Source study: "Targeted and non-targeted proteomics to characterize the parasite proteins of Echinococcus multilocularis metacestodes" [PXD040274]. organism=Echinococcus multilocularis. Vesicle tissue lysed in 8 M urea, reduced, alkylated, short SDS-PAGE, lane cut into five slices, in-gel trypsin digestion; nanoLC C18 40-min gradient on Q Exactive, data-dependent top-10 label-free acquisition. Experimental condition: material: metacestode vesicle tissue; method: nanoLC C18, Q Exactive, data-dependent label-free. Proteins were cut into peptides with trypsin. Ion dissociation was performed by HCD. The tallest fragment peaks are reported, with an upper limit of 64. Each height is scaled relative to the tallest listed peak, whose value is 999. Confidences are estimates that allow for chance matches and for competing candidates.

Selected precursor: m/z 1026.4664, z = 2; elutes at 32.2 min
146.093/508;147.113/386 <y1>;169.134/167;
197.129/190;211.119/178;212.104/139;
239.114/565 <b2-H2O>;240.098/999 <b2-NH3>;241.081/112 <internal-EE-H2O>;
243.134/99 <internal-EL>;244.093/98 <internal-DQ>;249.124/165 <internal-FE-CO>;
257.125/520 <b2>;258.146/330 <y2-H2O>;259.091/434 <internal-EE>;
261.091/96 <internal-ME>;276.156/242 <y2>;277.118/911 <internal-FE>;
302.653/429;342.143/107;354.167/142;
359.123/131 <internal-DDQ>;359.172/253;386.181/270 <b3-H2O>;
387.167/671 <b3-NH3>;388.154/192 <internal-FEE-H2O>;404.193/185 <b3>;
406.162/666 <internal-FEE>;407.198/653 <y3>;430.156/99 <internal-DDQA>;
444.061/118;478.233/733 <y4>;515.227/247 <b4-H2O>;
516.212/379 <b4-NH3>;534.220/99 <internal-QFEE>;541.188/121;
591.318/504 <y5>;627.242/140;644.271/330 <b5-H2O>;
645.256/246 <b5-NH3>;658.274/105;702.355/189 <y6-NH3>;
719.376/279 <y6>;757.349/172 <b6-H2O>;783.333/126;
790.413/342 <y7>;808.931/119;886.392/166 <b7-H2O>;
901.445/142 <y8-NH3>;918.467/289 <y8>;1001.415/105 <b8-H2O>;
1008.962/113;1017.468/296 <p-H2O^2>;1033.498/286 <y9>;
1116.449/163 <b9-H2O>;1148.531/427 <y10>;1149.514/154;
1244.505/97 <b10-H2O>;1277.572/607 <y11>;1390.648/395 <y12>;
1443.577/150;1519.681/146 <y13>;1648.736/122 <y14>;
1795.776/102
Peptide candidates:
1. QQFEELEDDQAQLAMEK: 99%
PTMs: none
Precursor mass error: +1.4 ppm
Share of listed intensity explained: 81%
Protein: Myosin heavy chain non muscle (EmuJ_000479300, A0A068Y5H6)
Residues: 1554-1570
Organism: Echinococcus multilocularis
Residues the ladder does not order: none